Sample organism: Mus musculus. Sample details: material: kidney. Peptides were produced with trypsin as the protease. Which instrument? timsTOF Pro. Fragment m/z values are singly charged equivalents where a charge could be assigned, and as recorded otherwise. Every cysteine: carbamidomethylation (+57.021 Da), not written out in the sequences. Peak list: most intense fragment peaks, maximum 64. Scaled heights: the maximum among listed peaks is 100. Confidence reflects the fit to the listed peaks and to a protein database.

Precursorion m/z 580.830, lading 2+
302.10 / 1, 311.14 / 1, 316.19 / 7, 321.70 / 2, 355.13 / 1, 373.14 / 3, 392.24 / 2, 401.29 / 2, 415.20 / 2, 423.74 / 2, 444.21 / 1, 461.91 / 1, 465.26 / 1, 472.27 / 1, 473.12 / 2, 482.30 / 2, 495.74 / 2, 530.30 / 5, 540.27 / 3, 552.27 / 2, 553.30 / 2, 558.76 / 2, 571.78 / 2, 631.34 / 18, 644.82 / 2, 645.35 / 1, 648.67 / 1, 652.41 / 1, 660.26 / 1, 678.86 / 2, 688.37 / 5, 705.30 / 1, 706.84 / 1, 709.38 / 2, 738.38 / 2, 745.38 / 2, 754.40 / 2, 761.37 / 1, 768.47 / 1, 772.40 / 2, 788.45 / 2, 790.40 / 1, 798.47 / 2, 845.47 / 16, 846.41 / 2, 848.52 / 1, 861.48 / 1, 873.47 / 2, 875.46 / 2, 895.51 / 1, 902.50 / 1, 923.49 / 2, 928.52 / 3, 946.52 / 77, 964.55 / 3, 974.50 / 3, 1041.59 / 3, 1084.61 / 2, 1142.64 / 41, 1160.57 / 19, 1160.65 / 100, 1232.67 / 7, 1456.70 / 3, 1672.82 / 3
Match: TLTK(hib)DDIIR
Match confidence: 90%
Modifications: hydroxyisobutyrylation on K4
Theoretical neutral mass: 1159.6449 Da
Share of listed intensity explained: 59%
Backbone bonds with an ion: 7 of 8
Protein match: Insulin-degrading enzyme (Ide, Q9JHR7)
Location: 930-938
Taxon: Mus musculus
Neutral mass: 1159.645 Da
Explained peaks: 1160.65 [parent], 946.52 [y7], 631.34 [y5], 845.47 [y6], 316.19 [b3], 530.30 [y8 2+], 1041.59 [y8-H2O], 928.52 [y7-H2O], 873.47 [b7], 401.29 [y3], 645.35 [b5]